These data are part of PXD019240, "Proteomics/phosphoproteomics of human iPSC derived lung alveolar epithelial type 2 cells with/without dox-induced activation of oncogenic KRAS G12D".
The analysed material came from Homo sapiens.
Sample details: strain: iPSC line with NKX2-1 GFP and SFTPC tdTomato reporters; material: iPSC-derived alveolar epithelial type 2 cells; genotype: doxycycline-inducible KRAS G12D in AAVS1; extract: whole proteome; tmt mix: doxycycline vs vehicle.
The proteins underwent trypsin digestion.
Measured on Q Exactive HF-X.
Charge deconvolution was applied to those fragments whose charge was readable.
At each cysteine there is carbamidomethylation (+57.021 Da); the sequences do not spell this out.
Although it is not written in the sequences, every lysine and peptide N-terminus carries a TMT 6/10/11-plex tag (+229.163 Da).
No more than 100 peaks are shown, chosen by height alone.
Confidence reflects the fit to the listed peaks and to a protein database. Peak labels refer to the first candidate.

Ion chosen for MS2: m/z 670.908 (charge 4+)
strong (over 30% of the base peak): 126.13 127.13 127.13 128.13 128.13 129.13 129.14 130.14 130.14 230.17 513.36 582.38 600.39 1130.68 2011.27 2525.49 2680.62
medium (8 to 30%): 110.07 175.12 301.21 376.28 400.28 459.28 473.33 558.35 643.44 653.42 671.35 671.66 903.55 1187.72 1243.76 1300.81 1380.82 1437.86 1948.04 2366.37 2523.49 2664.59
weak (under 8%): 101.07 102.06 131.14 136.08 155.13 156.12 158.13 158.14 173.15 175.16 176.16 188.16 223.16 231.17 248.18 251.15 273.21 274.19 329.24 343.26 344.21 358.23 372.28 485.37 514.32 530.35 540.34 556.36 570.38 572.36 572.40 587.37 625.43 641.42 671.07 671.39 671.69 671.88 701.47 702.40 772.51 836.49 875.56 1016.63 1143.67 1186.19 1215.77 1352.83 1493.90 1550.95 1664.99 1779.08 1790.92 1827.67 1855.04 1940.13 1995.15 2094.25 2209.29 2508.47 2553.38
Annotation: [(376.28, "y(1) +K"), (473.33, "y(2) +P"), (587.37, "y(3) +N"), (702.40, "y(4) +D"), (1187.72, "y(6) +QK"), (1300.81, "y(7) +I"), (1437.86, "y(8) +H"), (1550.95, "y(9) +L"), (1664.99, "y(10) +N"), (344.21, "b(1) +N"), (701.47, "b(2) +K"), (772.51, "b(3) +A"), (903.55, "b(4) +M"), (1016.63, "b(5) +I"), (1130.68, "b(6) +N"), (1243.76, "b(7) +L"), (1380.82, "b(8) +H"), (1493.90, "b(9) +I"), (2094.25, "b(12) +QKD"), (875.56, "a(4)"), (1215.77, "a(7)"), (1352.83, "a(8)"), (2680.62, "p"), (101.07, "immonium Q"), (110.07, "immonium H"), (230.17, "cleaved tag"), (126.13, "tag reporter"), (127.13, "tag reporter"), (127.13, "tag reporter"), (128.13, "tag reporter"), (128.13, "tag reporter"), (129.13, "tag reporter"), (129.14, "tag reporter"), (130.14, "tag reporter"), (130.14, "tag reporter"), (131.14, "tag reporter"), (231.17, "cleaved tag M+1")]
Sequence: NKAMINLHIQKDNPK
Probability: 0.99
Other contenders: none in contention
Formula: C108[13C]16H210N28[15N]4O30S
Explained intensity: 54%
Bonds covered: 13 of 14
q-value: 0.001
Species: Homo sapiens